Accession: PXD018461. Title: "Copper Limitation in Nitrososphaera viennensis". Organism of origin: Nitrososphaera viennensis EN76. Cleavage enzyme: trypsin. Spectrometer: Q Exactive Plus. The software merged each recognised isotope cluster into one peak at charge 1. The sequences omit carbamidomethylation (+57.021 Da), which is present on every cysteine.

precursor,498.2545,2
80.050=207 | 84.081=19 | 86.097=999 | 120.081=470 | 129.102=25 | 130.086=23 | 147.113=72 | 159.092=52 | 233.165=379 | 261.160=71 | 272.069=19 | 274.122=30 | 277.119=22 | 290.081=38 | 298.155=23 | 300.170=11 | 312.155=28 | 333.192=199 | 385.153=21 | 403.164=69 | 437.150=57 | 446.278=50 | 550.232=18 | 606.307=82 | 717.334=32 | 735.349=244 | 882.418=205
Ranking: {"LFECLWK": 0.99}
Modified residues: only the fixed ones; Chemical formula: C48H70N10O11S; Matched intensity: 93%; Protein: Putative CPISPR-associated protein Cas7 (cas7-1, A0A060HS64); Position in protein: 206-212; Measured neutral mass: 994.494 Da; Order not shown by the fragments: none
Peaks accounted for: K-NH3 immonium 84.081, L/I immonium 86.097, F immonium 120.081, y1-H2O 129.102, y1-NH3 130.086, y1 147.113, W immonium 159.092, a2 233.165, b2 261.160, internal EC-H2O 272.069, internal CL 274.122, internal FE 277.119, internal EC 290.081, internal LW 300.170, y2 333.192, internal ECL-H2O 385.153, internal ECL 403.164, internal FEC 437.150, y3 446.278, b4 550.232, y4 606.307, y5-H2O 717.334, y5 735.349, y6 882.418